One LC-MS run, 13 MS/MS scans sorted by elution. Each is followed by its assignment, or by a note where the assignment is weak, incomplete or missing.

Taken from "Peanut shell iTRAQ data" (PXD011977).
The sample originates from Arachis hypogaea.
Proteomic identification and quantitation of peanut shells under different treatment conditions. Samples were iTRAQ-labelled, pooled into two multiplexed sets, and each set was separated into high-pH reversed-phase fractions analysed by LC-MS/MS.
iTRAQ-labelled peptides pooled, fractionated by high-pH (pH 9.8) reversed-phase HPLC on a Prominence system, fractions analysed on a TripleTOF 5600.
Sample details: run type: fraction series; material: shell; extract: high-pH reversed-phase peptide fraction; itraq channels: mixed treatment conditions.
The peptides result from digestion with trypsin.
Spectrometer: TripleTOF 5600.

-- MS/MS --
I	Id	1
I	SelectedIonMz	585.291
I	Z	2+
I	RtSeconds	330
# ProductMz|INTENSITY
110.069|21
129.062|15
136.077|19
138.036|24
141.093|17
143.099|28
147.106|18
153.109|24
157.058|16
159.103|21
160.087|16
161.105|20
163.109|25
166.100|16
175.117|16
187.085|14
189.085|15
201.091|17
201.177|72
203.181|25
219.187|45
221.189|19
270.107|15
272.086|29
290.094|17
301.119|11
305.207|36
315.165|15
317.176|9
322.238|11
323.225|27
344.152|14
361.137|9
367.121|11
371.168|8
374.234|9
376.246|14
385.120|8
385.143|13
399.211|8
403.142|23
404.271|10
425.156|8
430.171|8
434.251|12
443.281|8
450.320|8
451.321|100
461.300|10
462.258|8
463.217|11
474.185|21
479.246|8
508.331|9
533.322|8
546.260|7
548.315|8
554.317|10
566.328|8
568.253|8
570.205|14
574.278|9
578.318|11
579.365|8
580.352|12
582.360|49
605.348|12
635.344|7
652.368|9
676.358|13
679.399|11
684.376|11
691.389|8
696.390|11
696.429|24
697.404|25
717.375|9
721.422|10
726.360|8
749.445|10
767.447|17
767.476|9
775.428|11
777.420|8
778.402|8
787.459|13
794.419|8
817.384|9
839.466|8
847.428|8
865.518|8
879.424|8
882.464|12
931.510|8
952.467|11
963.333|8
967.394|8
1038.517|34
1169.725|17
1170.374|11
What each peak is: b3-H2O = 270.107 | int(SSDA) = 361.137 | b4-H2O = 385.143 | b4 = 403.142 | y1 = 451.321 | b5 = 474.185 | b6-H2O = 570.205 | y2 = 582.360 | y3 = 696.390 | y4 = 767.447 | y5 = 882.464 | y6-NH3 = 952.467 | y7-H2O = 1038.517
Best candidate: [+42.0106]-ASSDANMK[+304.2054]
How sure: 0.80
Other candidates: something unlisted (confidence 0.20)

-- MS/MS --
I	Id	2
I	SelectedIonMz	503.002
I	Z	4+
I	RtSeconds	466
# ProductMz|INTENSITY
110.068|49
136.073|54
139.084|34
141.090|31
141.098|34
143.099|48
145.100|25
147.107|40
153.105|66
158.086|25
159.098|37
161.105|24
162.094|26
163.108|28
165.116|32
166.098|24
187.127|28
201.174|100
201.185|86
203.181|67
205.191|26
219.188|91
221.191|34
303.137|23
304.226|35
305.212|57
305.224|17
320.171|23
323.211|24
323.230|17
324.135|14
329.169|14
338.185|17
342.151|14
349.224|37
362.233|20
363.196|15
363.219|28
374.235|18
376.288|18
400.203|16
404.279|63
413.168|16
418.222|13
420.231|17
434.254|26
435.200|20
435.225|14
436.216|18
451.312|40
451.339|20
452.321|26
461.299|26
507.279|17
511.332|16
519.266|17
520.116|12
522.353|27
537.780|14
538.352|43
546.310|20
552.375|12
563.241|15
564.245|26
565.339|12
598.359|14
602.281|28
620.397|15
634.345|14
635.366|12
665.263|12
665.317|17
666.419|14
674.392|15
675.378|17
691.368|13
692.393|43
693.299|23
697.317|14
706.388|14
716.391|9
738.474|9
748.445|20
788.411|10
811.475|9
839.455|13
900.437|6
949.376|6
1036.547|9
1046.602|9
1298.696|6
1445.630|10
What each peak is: no ion series assigned
Best candidate: unidentified

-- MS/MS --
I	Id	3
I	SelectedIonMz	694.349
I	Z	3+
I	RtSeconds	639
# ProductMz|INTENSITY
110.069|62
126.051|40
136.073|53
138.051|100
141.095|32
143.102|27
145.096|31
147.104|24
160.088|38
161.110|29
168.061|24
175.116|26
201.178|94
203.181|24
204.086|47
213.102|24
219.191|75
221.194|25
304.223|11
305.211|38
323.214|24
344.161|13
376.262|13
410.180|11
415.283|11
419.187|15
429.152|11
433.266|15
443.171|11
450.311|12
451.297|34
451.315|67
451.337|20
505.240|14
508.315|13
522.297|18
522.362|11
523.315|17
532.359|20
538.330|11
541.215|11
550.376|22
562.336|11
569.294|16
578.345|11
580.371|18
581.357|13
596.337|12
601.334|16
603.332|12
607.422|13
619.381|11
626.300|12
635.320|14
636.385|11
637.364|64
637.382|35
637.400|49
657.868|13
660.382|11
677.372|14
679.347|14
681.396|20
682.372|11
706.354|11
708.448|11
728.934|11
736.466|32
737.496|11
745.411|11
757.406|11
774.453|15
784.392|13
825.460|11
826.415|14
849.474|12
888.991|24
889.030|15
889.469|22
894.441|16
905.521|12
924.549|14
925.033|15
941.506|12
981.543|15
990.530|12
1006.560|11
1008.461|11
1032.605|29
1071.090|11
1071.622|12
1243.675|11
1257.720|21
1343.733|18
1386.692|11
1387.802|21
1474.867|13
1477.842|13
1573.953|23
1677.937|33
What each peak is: no ion series assigned
Best candidate: none found

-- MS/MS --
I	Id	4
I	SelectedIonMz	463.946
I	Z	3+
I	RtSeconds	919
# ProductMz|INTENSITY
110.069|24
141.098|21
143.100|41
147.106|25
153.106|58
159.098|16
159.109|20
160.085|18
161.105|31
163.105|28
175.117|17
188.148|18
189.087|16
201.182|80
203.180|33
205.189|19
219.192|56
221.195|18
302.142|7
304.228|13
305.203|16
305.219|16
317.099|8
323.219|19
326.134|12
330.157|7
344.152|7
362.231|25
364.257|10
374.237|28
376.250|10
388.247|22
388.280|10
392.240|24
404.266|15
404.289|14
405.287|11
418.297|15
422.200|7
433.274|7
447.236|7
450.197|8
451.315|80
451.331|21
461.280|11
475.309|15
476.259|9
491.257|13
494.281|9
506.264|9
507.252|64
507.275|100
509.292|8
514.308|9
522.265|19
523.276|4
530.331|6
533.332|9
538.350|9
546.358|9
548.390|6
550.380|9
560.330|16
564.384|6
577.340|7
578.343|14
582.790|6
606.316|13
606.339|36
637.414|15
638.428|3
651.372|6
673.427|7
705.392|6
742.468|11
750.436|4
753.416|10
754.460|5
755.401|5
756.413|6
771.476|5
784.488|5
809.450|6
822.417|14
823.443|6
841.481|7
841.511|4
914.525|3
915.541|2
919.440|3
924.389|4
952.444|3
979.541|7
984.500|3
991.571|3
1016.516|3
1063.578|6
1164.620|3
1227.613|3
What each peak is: b1 = 392.240 | y5-H2O++ = 433.274 | y1 = 451.315 | b2 = 507.275 | y2 = 550.380 | a3 = 578.343 | b3 = 606.339 | y3 = 637.414 | b4 = 753.416 | y4 = 784.488 | b5-H2O = 822.417
Best candidate: [+304.2054]-SDVFSVK[+304.2054]
How sure: 0.90
Other candidates: -
Mods: an iTRAQ 8-plex tag on the N-terminus and an iTRAQ 8-plex tag on K7; Calculated mass: 1388.8125 Da

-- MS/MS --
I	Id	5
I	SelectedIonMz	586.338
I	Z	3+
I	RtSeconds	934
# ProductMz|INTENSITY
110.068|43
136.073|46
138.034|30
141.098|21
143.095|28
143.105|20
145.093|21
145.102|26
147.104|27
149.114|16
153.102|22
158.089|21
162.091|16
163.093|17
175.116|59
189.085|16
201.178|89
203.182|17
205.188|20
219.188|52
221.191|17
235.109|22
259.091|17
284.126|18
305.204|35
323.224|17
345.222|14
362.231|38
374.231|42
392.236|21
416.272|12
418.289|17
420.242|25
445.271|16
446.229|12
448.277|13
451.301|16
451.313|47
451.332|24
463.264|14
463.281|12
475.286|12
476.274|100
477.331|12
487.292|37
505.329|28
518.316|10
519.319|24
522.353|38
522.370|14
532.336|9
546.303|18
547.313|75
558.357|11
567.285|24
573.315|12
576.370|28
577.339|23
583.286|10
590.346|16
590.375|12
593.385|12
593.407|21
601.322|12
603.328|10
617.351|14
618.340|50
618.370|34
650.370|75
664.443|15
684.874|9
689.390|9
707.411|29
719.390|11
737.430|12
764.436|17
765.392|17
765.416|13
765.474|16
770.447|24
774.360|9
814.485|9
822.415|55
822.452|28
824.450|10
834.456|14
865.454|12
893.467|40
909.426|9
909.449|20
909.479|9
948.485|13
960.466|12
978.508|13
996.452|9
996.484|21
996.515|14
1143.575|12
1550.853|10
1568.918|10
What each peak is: no ion series assigned
Best candidate: unassigned

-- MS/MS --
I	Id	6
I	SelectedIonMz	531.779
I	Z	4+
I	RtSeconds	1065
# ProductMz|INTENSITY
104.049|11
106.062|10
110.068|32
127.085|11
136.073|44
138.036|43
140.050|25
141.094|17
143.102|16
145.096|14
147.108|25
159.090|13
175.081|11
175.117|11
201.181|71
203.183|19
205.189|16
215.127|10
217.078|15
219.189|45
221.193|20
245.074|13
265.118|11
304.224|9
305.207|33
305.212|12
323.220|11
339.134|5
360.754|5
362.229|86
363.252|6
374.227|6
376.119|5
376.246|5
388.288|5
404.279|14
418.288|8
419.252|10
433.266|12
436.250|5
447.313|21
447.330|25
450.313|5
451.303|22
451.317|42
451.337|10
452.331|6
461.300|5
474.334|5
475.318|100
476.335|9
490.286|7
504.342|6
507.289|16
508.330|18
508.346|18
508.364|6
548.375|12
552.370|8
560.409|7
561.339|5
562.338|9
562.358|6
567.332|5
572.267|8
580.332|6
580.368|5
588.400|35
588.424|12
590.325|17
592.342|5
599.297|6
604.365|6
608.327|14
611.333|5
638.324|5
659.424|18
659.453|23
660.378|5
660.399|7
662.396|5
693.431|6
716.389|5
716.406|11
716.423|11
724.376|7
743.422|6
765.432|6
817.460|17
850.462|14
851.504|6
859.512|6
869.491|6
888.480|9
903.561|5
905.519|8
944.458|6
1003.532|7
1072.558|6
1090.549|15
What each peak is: no ion series assigned
Best candidate: unassigned

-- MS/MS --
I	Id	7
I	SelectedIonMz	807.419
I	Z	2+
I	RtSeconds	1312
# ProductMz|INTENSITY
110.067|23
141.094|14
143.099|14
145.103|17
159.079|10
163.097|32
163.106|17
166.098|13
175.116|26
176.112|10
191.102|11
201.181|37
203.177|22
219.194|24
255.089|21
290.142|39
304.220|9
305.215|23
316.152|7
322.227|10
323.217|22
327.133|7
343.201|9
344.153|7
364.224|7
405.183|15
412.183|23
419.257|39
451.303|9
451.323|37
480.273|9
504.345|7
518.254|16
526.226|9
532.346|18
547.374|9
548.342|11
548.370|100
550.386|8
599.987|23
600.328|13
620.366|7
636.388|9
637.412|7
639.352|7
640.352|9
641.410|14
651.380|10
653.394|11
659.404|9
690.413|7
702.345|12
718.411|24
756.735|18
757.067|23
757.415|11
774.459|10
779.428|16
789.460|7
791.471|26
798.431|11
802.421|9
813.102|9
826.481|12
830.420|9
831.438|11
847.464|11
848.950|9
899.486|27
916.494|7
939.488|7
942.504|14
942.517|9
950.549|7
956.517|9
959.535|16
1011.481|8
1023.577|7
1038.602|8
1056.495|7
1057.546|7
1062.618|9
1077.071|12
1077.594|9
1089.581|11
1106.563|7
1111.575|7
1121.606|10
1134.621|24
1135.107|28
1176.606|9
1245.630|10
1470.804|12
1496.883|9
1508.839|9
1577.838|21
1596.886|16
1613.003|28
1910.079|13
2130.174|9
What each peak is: no ion series assigned
Best candidate: unidentified

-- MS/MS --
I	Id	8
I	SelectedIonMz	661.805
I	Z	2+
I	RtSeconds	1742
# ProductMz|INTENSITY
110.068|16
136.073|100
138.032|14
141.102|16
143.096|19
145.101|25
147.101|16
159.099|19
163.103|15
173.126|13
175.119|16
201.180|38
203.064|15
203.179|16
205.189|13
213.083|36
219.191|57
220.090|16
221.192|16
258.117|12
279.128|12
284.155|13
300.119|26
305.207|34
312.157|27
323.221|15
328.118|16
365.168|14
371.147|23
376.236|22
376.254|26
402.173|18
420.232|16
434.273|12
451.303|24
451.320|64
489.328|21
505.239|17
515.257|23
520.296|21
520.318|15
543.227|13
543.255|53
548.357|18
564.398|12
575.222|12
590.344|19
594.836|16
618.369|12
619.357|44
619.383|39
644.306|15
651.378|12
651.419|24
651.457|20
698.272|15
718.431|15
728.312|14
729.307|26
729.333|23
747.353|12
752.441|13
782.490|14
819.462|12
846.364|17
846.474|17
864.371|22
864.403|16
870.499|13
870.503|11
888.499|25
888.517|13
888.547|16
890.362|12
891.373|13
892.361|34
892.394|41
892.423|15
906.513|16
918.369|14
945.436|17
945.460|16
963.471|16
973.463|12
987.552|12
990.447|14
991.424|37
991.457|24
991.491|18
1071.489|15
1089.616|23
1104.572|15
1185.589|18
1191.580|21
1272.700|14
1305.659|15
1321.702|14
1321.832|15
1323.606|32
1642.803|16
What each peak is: no ion series assigned
Best candidate: none found

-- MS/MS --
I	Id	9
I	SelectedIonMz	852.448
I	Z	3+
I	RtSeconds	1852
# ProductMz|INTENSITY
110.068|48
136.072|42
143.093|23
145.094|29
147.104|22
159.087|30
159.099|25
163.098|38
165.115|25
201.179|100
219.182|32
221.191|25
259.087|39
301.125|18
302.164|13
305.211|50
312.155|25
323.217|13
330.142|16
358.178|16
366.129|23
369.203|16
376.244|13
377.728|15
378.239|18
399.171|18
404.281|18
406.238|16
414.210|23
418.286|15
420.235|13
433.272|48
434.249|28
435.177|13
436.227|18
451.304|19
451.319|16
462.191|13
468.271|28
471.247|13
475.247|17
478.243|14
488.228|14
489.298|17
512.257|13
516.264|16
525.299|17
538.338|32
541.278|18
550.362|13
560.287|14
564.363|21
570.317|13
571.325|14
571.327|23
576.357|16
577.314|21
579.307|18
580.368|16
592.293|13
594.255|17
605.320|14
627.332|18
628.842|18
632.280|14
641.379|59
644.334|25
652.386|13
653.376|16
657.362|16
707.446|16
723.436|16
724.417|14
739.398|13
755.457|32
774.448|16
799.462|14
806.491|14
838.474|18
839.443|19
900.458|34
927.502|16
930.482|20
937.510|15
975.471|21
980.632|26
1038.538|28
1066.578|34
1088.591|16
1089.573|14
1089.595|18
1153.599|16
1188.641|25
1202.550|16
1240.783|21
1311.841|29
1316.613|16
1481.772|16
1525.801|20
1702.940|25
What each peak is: no ion series assigned
Best candidate: unassigned

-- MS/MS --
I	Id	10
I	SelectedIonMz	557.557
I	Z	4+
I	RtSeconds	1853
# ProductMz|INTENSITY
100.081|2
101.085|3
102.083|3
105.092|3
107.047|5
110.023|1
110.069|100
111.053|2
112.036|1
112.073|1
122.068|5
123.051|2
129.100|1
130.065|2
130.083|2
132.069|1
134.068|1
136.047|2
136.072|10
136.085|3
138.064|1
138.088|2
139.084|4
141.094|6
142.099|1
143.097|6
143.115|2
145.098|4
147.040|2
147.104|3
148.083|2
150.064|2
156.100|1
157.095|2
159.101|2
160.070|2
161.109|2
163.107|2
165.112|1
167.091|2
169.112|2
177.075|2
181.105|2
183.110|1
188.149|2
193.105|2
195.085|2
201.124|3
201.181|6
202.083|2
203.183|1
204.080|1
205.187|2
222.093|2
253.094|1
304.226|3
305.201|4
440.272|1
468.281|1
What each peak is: no ion series assigned
Best candidate: unidentified

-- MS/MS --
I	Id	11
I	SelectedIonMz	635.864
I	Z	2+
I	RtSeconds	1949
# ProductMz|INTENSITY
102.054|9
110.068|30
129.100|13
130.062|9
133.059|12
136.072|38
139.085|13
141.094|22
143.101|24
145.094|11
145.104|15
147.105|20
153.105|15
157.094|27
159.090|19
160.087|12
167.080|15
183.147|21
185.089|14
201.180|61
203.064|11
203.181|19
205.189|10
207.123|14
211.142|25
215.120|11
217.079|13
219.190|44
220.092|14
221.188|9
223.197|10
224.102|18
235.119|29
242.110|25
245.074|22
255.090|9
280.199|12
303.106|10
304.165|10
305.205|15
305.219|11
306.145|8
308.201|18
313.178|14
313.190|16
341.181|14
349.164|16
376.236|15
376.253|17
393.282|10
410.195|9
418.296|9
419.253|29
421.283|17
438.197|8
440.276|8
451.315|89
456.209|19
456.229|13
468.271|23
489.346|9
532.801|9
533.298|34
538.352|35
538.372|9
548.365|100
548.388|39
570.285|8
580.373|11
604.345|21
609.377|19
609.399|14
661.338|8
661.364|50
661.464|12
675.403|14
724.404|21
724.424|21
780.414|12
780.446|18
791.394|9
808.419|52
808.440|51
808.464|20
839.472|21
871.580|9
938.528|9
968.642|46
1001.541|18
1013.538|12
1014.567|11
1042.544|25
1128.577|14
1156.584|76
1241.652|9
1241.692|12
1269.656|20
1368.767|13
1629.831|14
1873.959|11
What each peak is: imm. E = 102.054 | b2 = 303.106 | y1 = 451.315 | y2 = 548.365 | y3 = 661.464 | y5 = 871.580 | y6 = 968.642
Best candidate: [+42.0106]-MEPPLLPK[+304.2054]
How sure: 0.65
Other candidates: something unlisted (confidence 0.35)

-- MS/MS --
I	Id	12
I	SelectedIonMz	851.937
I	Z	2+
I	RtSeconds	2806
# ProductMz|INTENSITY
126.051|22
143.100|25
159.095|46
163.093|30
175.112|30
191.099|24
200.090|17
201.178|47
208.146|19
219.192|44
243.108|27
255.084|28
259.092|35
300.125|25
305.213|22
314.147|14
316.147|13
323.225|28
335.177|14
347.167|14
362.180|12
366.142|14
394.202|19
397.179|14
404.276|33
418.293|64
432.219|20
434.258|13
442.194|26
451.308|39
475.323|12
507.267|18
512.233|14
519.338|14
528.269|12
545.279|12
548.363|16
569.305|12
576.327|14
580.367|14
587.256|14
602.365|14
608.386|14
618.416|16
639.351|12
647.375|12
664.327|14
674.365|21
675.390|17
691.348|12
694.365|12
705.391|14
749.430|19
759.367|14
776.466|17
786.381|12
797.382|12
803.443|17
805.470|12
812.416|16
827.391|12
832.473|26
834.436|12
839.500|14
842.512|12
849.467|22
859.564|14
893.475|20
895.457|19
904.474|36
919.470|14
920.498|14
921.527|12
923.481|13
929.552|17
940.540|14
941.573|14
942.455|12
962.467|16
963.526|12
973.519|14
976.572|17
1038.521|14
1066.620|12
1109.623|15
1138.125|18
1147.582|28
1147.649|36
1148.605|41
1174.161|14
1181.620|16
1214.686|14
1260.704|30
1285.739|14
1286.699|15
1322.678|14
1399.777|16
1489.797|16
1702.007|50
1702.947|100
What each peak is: no ion series assigned
Best candidate: no reliable match

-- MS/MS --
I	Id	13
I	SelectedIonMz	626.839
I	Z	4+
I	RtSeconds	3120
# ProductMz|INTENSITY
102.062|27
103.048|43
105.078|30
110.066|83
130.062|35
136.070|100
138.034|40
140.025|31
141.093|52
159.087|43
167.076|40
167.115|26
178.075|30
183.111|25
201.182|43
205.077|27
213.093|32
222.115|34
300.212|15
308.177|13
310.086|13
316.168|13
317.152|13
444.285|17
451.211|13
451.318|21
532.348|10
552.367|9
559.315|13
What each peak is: no ion series assigned
Best candidate: unknown